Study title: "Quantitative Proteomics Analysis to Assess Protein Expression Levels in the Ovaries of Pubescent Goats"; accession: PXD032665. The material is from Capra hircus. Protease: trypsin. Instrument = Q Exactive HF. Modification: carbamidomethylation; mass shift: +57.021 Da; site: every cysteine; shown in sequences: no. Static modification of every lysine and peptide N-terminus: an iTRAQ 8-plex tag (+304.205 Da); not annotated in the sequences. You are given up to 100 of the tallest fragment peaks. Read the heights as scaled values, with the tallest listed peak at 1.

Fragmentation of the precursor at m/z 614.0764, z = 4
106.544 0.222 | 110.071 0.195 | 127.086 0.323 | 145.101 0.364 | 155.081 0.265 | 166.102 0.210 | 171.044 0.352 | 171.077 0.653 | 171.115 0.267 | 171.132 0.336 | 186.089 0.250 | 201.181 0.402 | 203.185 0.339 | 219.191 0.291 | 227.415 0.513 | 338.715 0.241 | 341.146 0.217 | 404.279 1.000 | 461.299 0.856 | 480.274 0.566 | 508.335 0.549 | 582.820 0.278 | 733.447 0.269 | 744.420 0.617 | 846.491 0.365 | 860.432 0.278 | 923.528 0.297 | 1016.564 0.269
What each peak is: 508.335 y2 +GK, 338.715 y4 2+ +PA, 733.447 y5 +G, 846.491 y6 +P(+15.99), 480.274 y7 2+ +P(+15.99), 1016.564 y8 +G, 404.279 b1 +V, 461.299 b2 +G, 744.420 b5 +P(+15.99)P(+15.99)G, 127.086 internal GP-CO, 155.081 internal GP, 171.077 internal GP(+15.99), 341.146 internal GP(+15.99)P(+15.99)G
Top hit: VGP(+15.99)P(+15.99)GPSGNAGPP(+15.99)GP(+15.99)P(+15.99)GPAGK (30%)